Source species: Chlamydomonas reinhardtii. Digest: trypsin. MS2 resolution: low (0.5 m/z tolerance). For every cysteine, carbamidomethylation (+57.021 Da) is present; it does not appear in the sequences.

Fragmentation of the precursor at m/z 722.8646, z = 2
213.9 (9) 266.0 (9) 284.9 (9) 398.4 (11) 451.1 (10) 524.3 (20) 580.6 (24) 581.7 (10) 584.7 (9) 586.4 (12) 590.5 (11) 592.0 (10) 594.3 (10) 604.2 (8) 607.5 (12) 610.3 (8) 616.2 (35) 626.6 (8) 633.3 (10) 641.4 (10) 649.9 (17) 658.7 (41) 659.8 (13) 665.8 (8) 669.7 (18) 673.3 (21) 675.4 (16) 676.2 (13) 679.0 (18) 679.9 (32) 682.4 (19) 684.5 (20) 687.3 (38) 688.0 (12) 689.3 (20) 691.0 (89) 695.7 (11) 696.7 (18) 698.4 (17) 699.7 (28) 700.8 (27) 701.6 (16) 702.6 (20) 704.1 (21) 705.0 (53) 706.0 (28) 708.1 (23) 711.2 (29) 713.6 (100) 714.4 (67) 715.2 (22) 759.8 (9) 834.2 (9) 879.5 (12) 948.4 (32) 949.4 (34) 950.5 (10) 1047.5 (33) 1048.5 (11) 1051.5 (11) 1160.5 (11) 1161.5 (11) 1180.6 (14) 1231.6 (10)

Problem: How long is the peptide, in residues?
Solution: Length: 13 residues.

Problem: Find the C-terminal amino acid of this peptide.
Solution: K, lysine.

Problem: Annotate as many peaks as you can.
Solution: b2 = 213.9, b4 = 398.4, y9(2+) = 524.3, b6-17 = 594.3, y11(2+) = 616.2, y12(2+) = 673.3, y6 = 687.3, prec-18(2+) = 713.6, y7 = 834.2, y8 = 948.4, y9 = 1047.5, y9 iso1 = 1048.5, y10 = 1160.5, b11-17 = 1180.6, y11 = 1231.6

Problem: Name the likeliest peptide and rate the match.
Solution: VNALVNM[Oxidation]NTSHTK
Estimated confidence: secure
Close rivals: none found

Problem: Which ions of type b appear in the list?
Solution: b2 and b4.

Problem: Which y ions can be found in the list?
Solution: y6, y7, y8, y9, y10, y11 and y12.